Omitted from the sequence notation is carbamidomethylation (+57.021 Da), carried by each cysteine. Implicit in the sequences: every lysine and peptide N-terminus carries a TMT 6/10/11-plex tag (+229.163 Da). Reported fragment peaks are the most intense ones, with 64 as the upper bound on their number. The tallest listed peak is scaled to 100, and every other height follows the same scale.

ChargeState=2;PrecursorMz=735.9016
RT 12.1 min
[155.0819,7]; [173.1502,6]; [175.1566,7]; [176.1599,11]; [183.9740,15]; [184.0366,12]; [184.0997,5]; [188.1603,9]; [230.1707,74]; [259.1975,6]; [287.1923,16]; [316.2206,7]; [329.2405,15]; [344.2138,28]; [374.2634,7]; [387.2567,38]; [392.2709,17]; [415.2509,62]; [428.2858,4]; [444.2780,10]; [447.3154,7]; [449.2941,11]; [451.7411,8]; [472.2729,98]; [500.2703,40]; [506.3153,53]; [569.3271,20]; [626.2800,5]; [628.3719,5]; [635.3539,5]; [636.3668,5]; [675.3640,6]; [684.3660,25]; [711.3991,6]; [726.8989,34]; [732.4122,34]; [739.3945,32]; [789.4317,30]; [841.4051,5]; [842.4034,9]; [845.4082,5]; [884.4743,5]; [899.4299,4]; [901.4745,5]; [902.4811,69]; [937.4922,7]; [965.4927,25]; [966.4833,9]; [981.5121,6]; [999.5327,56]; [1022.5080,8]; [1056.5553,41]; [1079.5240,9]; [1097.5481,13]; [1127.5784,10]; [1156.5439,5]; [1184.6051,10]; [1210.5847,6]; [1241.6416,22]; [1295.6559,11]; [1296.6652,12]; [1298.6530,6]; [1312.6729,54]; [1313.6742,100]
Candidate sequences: no reliable match

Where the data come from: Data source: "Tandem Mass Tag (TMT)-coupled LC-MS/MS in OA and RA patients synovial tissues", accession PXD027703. The sample was obtained from Homo sapiens. The sample: run type: fraction series; material: synovial tissue; mixed groups: rheumatoid arthritis pools and osteoarthritis pools; extract: high pH reversed-phase peptide fraction. The digestion used trypsin. Setup: Q Exactive, HCD.